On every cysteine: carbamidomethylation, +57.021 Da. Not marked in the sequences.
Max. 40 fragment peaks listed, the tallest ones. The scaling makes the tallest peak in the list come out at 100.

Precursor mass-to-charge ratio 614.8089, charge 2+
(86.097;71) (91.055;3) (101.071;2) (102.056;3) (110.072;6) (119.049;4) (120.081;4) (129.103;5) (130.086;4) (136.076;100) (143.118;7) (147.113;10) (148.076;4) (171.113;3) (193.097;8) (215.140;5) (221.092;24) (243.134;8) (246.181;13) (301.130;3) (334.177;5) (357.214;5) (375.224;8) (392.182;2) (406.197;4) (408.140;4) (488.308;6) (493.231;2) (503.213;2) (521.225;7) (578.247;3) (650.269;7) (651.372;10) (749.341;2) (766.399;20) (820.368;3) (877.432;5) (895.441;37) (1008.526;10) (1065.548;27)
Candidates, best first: {"YGIEDYLEVK": "99%"}
Modifications: none
Calculated mass: 1227.6023 Da
Backbone bonds with an ion: 9 of 9
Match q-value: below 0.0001
From protein: Succinate-semialdehyde dehydrogenase (GPY51_03460, A0A6L9JMJ0)
Species: Photorhabdus laumondii
Order not shown by the fragments: none
Peak labels: 147.113 (y1+), 246.181 (y2+), 375.224 (y3+), 488.308 (y4+), 651.372 (y5+), 766.399 (y6+), 895.441 (y7+), 1008.526 (y8+), 1065.548 (y9+), 221.092 (b2+), 334.177 (b3+), 578.247 (b5+), 129.103 (y1-H2O+), 130.086 (y1-NH3+), 357.214 (y3-H2O+), 877.432 (y7-H2O+), 193.097 (a2+), 143.118 (int(GI-CO)), 171.113 (int(GI)), 215.140 (int(IE-CO)), 243.134 (int(IE)), 392.182 (int(DYL)), 406.197 (int(YLE)), 408.140 (int(EDY)), 521.225 (int(IEDY)), 86.097 (imm L/I), 102.056 (imm E), 136.076 (imm Y)

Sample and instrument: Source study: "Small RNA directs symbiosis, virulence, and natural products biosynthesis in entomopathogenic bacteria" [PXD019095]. In terms of species, the sample is from Photorhabdus laumondii. The peptides come from proteins digested with trypsin. The instrument in this experiment was Q Exactive.